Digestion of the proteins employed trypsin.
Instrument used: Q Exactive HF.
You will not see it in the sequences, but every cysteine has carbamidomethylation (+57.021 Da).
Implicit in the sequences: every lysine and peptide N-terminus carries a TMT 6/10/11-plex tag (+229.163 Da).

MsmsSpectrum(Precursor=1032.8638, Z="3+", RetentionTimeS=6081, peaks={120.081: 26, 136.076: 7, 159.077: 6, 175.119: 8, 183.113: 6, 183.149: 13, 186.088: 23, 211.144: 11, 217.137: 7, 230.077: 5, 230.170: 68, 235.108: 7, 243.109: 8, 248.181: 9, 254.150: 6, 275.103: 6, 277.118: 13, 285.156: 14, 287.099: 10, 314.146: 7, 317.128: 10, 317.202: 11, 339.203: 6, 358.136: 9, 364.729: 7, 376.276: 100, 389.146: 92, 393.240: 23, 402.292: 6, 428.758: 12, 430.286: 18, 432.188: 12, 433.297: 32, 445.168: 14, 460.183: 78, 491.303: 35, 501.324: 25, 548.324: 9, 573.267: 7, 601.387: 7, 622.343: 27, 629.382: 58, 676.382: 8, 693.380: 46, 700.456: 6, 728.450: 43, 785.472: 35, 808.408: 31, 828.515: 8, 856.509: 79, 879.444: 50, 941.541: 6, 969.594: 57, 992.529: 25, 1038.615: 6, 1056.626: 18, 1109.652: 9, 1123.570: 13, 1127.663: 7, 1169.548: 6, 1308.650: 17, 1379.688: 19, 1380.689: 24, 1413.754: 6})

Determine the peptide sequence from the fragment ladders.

From precursor m/z 1032.8638 and charge 3+, the neutral mass comes to 3095.570 Da.

The y series is read from the C-terminus and starts from water plus a proton (19.018):
y1 376.276: +357.258 = K(+229.16)
y2 491.303: +115.027 = D
y3 622.343: +131.040 = M
y4 693.380: +71.037 = A
y5 808.408: +115.028 = D
y6 879.444: +71.036 = A
y7 992.529: +113.085 = L/I
y8 1123.570: +131.041 = M
y10 1308.650: +185.080 = tentatively A + N, or G + Q, order unknown
From the last y ion up to MH+: 1787.93 = a gap that this step does not resolve

Start at 1.007 (a proton) and follow the b series from the N-terminus:
b1 317.202: +316.195 = S with the terminal +229.16
b2 430.286: +113.084 = L/I
b3 501.324: +71.038 = A
b4 629.382: +128.058 = Q
b5 728.450: +99.068 = V
b6 785.472: +57.022 = G
b7 856.509: +71.037 = A
b8 969.594: +113.085 = L/I
b9 1056.626: +87.032 = S
b10 1127.663: +71.037 = A
b? 1413.754: +286.091 = a gap that this step does not resolve

The complement of y 1308.650 lies 375.18 from b 1413.754: a gap that this step does not resolve

Combined: SLAQVGALSA<286.091><375.18><185.080>MLADAMDK. These steps give only the mass of each gap. L is written for L/I.

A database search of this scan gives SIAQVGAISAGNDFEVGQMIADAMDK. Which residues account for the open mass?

286.091 = GND (calculated 286.091)
375.18 = FEV (calculated 375.179)
185.080 = GQ (calculated 185.080)
Total: 3095.567 Da calculated, 3095.570 Da from the precursor.

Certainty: 0.99
Peak labels: 376.28 [y1], 491.30 [y2], 622.34 [y3], 693.38 [y4], 808.41 [y5], 879.44 [y6], 992.53 [y7], 1123.57 [y8], 1308.65 [y10], 317.20 [b1], 430.29 [b2], 501.32 [b3], 629.38 [b4], 728.45 [b5], 785.47 [b6], 856.51 [b7], 969.59 [b8], 1056.63 [b9], 1127.66 [b10], 1413.75 [b13], 1038.62 [b9-H2O], 1109.65 [b10-H2O], 402.29 [a2], 601.39 [a4], 700.46 [a5], 828.52 [a7], 159.08 [int. SA], 186.09 [int. GQ], 230.08 [int. ND], 243.11 [int. AGN], 277.12 [int. FE], 285.16 [int. QVG], 287.10 [int. GND], 317.13 [int. GQM], 358.14 [int. AGND], 120.08 [Imm-F], 230.17 [whole tag]